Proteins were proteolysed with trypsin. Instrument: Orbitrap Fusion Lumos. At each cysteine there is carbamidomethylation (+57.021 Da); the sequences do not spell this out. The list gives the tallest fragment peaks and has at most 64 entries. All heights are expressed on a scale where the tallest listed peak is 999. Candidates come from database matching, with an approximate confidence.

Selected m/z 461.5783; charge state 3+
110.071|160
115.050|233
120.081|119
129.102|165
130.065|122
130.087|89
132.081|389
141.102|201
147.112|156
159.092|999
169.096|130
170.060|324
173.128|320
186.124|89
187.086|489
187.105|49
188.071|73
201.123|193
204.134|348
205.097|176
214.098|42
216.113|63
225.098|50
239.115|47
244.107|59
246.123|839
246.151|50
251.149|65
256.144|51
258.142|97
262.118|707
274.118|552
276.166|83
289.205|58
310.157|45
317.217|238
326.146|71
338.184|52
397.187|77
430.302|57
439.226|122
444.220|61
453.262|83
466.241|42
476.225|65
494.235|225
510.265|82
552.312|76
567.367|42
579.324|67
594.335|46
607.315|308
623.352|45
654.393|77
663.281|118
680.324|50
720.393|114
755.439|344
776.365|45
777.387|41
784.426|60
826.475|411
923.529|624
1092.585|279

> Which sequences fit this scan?
SWWPATSHIIGK (99%)

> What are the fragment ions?
110.07 -> H immonium, 129.10 -> y1-H2O, 130.09 -> y1-NH3, 141.10 -> PA-CO internal, 147.11 -> y1, 159.09 -> W immonium, 169.10 -> PA internal, 186.12 -> y2-H2O, 187.11 -> y2-NH3, 204.13 -> y2, 225.10 -> SH internal, 246.12 -> a2, 251.15 -> HI internal, 274.12 -> b2, 317.22 -> y3, 326.15 -> TSH internal, 338.18 -> SHI internal, 430.30 -> y4, 439.23 -> TSHI internal, 453.26 -> y9-H2O²⁺, 494.24 -> PATSH internal, 607.32 -> PATSHI internal, 654.39 -> y6, 755.44 -> y7, 826.48 -> y8, 923.53 -> y9, 1092.59 -> y10-NH3

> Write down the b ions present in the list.
b2.

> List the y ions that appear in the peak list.
y1, y2, y3, y4, y6, y7, y8 and y9.

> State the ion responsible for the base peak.
m/z 159.092 is assigned as W immonium, that is, the immonium ion of tryptophan.

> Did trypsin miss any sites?
None.